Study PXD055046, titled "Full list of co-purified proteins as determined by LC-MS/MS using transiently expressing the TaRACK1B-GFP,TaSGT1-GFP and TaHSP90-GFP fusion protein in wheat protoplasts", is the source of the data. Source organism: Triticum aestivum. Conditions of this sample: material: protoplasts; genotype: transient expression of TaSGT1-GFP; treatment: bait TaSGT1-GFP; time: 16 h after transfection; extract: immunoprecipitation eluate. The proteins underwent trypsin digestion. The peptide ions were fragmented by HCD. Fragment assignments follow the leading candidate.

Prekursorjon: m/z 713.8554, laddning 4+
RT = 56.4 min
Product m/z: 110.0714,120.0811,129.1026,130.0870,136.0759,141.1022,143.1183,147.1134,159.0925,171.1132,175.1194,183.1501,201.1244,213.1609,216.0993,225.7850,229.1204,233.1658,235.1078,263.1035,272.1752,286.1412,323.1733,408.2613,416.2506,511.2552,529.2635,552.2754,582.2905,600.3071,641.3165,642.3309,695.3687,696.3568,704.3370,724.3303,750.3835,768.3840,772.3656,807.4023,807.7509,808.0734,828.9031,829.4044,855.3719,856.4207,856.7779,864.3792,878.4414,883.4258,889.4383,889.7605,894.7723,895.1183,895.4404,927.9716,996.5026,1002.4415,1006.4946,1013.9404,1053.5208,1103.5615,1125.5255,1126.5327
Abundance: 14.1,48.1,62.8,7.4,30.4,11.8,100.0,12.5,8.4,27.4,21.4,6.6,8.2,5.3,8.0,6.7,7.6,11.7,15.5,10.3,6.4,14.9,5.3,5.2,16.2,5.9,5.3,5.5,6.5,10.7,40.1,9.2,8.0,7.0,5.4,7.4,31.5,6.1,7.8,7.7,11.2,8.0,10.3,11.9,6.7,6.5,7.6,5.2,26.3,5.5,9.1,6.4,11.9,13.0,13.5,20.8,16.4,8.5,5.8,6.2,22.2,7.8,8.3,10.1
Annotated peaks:
110.0714  imm(H)
120.0811  imm(F)
136.0759  imm(Y)
143.1183  a2
171.1132  b2
175.1194  y1
201.1244  internal-ID-CO
213.1609  internal-VL
216.0993  internal-TN
229.1204  internal-ID
235.1078  internal-DF-CO
263.1035  internal-DF
286.1412  b3
511.2552  y8 2+
641.3165  y10 2+
750.3835  y6
772.3656  y12 2+
807.4023  y20 3+
828.9031  y13 2+
829.4044  y13 2+ isotope
856.4207  y21 3+
878.4414  y14 2+
894.7723  y22 3+
927.9716  y15 2+
996.5026  y16 2+
1053.5208  y17 2+
Top hit: GIDFTNVNHVVLFDYPRDPSEYVR
Confidence in the match: 0.99
Mods: none
Formula: C130H190N34O39
Bond coverage: 13 of 23